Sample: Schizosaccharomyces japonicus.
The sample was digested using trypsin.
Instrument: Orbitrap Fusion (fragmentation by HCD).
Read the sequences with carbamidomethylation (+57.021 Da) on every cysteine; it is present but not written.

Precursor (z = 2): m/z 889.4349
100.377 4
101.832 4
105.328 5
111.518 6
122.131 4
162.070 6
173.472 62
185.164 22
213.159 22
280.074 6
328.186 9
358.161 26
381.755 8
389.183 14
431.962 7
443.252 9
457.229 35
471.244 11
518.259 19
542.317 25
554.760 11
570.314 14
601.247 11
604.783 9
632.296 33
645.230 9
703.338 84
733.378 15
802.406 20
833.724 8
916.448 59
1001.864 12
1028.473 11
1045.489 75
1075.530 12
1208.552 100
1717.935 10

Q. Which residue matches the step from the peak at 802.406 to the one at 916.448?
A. The spacing of 114.042 matches asparagine (N), whose residue mass is 114.043.

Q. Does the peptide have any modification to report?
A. No.

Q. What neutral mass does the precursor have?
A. 1776.855 Da, obtained as 2 × (m/z − 1.00728).

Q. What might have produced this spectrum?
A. VLEDLYENVANGNEAK (confidence 99%)

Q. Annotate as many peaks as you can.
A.
m/z 185.164: a2
m/z 213.159: b2
m/z 358.161: internal LED
m/z 457.229: b4
m/z 471.244: internal LEDL
m/z 518.259: y5
m/z 542.317: a5
m/z 570.314: b5
m/z 604.783: y11^2+
m/z 632.296: y6
m/z 703.338: y7
m/z 733.378: b6
m/z 802.406: y8
m/z 916.448: y9
m/z 1028.473: y10-17
m/z 1045.489: y10
m/z 1075.530: b9
m/z 1208.552: y11